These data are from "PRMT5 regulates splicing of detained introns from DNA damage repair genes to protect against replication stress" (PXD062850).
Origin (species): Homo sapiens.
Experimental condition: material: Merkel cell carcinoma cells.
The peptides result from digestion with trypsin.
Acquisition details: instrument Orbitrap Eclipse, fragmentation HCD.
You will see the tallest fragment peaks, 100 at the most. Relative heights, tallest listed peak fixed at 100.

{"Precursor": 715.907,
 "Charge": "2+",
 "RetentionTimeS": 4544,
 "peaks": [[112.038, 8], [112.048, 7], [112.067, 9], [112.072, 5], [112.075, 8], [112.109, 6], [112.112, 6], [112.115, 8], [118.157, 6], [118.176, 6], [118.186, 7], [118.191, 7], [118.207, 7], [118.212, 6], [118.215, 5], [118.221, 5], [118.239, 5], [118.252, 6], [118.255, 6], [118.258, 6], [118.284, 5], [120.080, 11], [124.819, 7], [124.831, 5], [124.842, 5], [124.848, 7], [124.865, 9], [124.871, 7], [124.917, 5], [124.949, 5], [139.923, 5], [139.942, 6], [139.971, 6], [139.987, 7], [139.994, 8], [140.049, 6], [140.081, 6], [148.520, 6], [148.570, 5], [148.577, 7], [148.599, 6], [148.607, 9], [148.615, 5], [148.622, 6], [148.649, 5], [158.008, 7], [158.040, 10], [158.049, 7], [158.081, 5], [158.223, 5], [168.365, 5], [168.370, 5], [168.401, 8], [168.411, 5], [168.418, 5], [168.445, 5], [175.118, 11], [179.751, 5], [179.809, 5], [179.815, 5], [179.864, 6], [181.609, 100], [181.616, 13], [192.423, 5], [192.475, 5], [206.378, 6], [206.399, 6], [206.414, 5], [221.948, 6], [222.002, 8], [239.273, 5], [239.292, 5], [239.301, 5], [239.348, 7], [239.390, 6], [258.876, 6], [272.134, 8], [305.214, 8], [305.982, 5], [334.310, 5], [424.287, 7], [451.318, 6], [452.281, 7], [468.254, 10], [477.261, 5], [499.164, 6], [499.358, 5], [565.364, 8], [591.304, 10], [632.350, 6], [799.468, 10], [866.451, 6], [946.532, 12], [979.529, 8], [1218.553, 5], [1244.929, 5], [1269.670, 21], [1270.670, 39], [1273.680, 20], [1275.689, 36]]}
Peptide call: [TMTpro]-FLSFFPVNR
Match probability: 90%
Lower-ranked matches: none
Modifications: a TMTpro tag on the N-terminus; Explained intensity: 13%; Backbone bonds with an ion: 5 of 8; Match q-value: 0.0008; Species: Homo sapiens; Observed mass: 1429.799 Da
Assigned peaks: {"b5+": 946.532, "y1+": 175.118, "imm F": 120.080, "y4-NH3+": 468.254, "b4+": 799.468, "y2-NH3+": 272.134, "b2+": 565.364, "intact tag": 305.214, "y8+": 979.529, "b1+": 452.281, "a1+": 424.287, "y7+": 866.451, "y5+": 632.350}